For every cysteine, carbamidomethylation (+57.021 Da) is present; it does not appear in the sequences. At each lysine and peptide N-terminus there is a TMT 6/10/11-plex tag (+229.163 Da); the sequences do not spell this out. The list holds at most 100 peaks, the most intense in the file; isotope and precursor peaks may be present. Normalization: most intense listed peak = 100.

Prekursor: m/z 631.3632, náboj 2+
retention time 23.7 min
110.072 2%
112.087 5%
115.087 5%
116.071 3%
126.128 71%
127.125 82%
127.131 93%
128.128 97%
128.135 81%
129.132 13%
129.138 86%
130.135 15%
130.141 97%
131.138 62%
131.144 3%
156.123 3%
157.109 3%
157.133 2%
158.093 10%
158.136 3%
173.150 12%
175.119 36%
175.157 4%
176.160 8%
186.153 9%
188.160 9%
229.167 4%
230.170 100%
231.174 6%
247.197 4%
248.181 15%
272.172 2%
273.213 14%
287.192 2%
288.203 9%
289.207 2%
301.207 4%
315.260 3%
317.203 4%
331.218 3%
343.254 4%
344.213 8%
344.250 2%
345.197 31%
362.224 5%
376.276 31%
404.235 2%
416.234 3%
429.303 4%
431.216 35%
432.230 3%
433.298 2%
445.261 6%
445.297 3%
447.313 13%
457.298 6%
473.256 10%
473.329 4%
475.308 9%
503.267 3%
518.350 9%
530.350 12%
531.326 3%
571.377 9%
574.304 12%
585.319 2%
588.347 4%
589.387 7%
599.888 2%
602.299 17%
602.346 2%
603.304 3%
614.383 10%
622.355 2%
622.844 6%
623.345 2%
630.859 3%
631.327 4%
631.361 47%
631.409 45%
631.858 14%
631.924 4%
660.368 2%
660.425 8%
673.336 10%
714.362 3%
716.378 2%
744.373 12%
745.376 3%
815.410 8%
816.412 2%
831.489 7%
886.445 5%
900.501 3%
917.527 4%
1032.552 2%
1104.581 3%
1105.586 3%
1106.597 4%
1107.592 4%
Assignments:
126.128  reporter
127.125  reporter
127.131  reporter
128.128  reporter
128.135  reporter
129.132  reporter
129.138  reporter
130.135  reporter
130.141  reporter
131.138  reporter
131.144  reporter
230.170  tag ion
231.174  tag ion isotope
317.203  a1+
345.197  b1+
376.276  y1+
429.303  y2-H2O+
445.261  a2+
447.313  y2+
473.256  b2+
518.350  y3+
571.377  y4-H2O+
574.304  a3+
589.387  y4+
602.299  b3+
603.304  b3+ isotope
622.355  parent-H2O++
622.844  parent-NH3++
623.345  parent-NH3++ isotope
631.361  parent++
631.858  parent++ isotope
660.425  y5+
673.336  b4+
716.378  a5+
744.373  b5+
745.376  b5+ isotope
815.410  b6+
816.412  b6+ isotope
886.445  b7+
900.501  y7-NH3+
917.527  y7+
Putative peptide: DQEAAAAK
Probability: 0.99
PTMs: only the fixed ones
Molecular formula: C48[13C]8H94N12[15N]2O18
Theoretical neutral mass: 1260.7080 Da
Protein: Tryptophan synthase (EMIHUDRAFT_427526, R1C2B5)
Protein positions: 193-200
Precursor neutral mass: 1260.712 Da

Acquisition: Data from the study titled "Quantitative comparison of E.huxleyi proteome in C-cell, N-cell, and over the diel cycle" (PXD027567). Material from Emiliania huxleyi was analysed. Cells sonicated in SDS buffer, FASP/on-filter tryptic digest, TMT labelling, C18 desalting; nanoLC (EASY-nLC 1000, C18, 4 h gradient) on Q Exactive HF. For digestion, trypsin was used. Instrument: Q Exactive HF (fragmentation by HCD).